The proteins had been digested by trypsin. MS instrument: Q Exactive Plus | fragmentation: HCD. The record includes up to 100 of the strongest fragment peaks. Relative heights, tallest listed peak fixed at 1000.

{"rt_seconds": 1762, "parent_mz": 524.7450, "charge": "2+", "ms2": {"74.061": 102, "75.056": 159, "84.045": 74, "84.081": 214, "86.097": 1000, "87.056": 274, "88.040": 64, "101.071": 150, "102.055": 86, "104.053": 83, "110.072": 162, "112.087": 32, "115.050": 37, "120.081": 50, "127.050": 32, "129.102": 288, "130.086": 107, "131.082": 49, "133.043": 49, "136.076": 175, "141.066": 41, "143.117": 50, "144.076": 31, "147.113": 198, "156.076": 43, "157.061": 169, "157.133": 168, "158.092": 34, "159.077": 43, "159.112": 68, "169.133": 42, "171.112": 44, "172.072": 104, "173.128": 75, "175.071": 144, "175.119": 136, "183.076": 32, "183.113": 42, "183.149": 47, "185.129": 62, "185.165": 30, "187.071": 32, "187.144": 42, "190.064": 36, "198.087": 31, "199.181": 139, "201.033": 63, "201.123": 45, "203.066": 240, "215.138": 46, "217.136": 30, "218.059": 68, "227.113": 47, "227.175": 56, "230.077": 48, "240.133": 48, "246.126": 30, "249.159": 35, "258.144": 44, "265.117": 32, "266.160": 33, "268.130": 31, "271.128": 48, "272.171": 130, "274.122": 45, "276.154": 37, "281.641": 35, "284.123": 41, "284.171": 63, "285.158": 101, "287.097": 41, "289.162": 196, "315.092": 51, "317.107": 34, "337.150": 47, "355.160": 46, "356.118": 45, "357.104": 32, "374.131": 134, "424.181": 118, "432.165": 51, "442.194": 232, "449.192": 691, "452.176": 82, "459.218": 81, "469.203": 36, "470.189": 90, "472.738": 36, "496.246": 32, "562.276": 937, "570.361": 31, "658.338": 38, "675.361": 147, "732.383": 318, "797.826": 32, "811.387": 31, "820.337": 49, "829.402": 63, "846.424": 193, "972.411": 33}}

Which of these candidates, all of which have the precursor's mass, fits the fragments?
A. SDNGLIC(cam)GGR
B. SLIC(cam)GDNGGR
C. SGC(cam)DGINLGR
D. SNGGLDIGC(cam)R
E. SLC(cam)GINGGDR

SDNGLIC(cam)GGR, option A. b and y ion matches: 11 for A, 3 for B, 1 for C, 1 for D and 2 for E.

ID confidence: high, 99%
Fragment annotation:
86.097: immonium L/I
87.056: immonium N
88.040: immonium D
112.087: immonium R-NH3
115.050: internal-GG
133.043: immonium C(cam)
143.117: internal-GL-CO
144.076: internal-NG-CO
158.092: y1-NH3
171.112: internal-GL
172.072: internal-NG
175.071: a2
175.119: y1
190.064: internal-C(cam)G-CO
199.181: internal-LI-CO
203.066: b2
218.059: internal-C(cam)G
227.175: internal-LI
230.077: internal-DN
246.126: internal-IC(cam)-CO
274.122: internal-IC(cam)
281.641: y5++
285.158: internal-NGL
287.097: internal-DNG
289.162: y3
317.107: b3
356.118: b4-H2O
357.104: b4-NH3
374.131: b4
432.165: y4-NH3
449.192: y4
469.203: b5-H2O
470.189: b5-NH3
562.276: y5
658.338: y6-NH3
675.361: y6
732.383: y7
829.402: y8-NH3
846.424: y8